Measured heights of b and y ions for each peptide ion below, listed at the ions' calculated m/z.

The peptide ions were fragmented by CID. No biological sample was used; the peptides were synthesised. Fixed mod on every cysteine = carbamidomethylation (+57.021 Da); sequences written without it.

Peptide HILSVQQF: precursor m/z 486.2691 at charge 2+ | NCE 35
Masse 166.086, Int. 28.0 = y1
Masse 251.150, Int. 2.0 = b2
Masse 275.671, Int. 27.0 = b5++
Masse 294.145, Int. 49.0 = y2
Masse 339.700, Int. 58.0 = b6++
Masse 364.234, Int. 11.0 = b3
Masse 403.730, Int. 86.0 = b7++
Masse 422.203, Int. 15.0 = y3
Masse 451.266, Int. 10.0 = b4
Masse 521.272, Int. 3.0 = y4
Masse 550.335, Int. 34.0 = b5
Masse 608.304, Int. 7.0 = y5
Masse 678.393, Int. 100.0 = b6
Masse 806.452, Int. 67.0 = b7

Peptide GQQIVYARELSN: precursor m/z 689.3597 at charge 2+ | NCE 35
Masse 220.093, Int. 15.0 = y2
Masse 314.146, Int. 12.0 = b3
Masse 333.177, Int. 4.0 = y3
Masse 426.714, Int. 2.0 = y7++
Masse 427.230, Int. 15.0 = b4
Masse 458.754, Int. 3.0 = b8++
Masse 462.219, Int. 7.0 = y4
Masse 523.275, Int. 8.0 = b9++
Masse 526.298, Int. 31.0 = b5
Masse 532.790, Int. 5.0 = y9++
Masse 579.817, Int. 35.0 = b10++
Masse 596.820, Int. 18.0 = y10++
Masse 618.321, Int. 30.0 = y5
Masse 623.333, Int. 100.0 = b11++
Masse 660.849, Int. 2.0 = y11++
Masse 760.399, Int. 18.0 = b7
Masse 852.421, Int. 70.0 = y7
Masse 916.500, Int. 19.0 = b8
Masse 951.489, Int. 48.0 = y8
Masse 1045.542, Int. 15.0 = b9
Masse 1064.573, Int. 16.0 = y9
Masse 1158.627, Int. 83.0 = b10
Masse 1192.632, Int. 7.0 = y10
Masse 1245.659, Int. 11.0 = b11

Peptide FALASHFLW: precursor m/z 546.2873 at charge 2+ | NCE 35
Masse 205.097, Int. 37.0 = y1
Masse 219.113, Int. 14.0 = b2
Masse 318.181, Int. 4.0 = y2
Masse 332.197, Int. 7.0 = b3
Masse 387.700, Int. 2.0 = b7++
Masse 403.234, Int. 5.0 = b4
Masse 437.235, Int. 10.0 = y7++
Masse 444.242, Int. 9.0 = b8++
Masse 465.250, Int. 2.0 = y3
Masse 490.266, Int. 2.0 = b5
Masse 602.309, Int. 3.0 = y4
Masse 627.325, Int. 4.0 = b6
Masse 689.341, Int. 11.0 = y5
Masse 760.378, Int. 18.0 = y6
Masse 774.393, Int. 6.0 = b7
Masse 873.462, Int. 28.0 = y7
Masse 887.477, Int. 100.0 = b8
Masse 944.499, Int. 2.0 = y8

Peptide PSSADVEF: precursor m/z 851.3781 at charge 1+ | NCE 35
Masse 272.124, Int. 2.0 = b3
Masse 343.161, Int. 10.0 = b4
Masse 394.197, Int. 30.0 = y3
Masse 458.188, Int. 70.0 = b5
Masse 557.257, Int. 52.0 = b6
Masse 580.261, Int. 2.0 = y5
Masse 667.293, Int. 3.0 = y6
Masse 686.299, Int. 100.0 = b7
Masse 754.325, Int. 1.0 = y7